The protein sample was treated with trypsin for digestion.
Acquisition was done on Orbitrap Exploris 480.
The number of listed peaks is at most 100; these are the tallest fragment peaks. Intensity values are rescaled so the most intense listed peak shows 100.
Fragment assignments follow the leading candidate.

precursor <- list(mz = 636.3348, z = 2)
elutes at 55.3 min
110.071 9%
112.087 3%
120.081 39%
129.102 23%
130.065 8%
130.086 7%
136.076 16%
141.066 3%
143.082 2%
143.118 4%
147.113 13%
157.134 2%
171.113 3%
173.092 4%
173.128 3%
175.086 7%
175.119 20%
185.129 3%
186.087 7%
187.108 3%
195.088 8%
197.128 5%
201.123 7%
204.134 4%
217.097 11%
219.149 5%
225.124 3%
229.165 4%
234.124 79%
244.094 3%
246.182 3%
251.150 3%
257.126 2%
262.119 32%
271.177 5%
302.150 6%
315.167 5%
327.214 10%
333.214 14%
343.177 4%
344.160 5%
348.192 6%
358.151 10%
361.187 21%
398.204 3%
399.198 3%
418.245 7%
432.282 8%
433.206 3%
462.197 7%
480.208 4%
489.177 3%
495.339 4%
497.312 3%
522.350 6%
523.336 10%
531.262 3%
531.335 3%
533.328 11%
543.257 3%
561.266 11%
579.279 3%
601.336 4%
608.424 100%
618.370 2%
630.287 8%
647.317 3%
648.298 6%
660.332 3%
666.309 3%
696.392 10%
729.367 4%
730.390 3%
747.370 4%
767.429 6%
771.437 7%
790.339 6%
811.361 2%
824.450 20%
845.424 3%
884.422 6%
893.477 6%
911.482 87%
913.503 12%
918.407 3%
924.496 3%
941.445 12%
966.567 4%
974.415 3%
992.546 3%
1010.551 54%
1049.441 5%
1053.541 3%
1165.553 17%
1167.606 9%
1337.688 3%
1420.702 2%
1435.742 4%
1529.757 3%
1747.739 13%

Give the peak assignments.
y1 +K 147.113
y2 +V 246.182
y3 +S 333.214
y4 +V 432.282
y5 +T 533.328
y6 +Y 696.392
y7 +A 767.429
y8 +G 824.450
y9 +S 911.482
y10 +V 1010.551
b2 +NF 262.119
b3 +V 361.187
y1-H2O 129.102
y1-NH3 130.086
y9-H2O 893.477
y10-H2O 992.546
b3-H2O 343.177
b3-NH3 344.160
a2 234.124
int TV-CO 173.128
int VS 187.108
int TV 201.123
int VSGA 315.167
imm. F 120.081
imm. Y 136.076

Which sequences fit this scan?
NFVSGAYTVSVK
Estimated confidence: 0.99
Close rivals: none in contention

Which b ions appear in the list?
b2 and b3.

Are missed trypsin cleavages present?
No site was missed.

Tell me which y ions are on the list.
y1, y2, y3, y4, y5, y6, y7, y8, y9 and y10.

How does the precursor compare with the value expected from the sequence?
-0.6 ppm, based on a calculated m/z of 636.3352.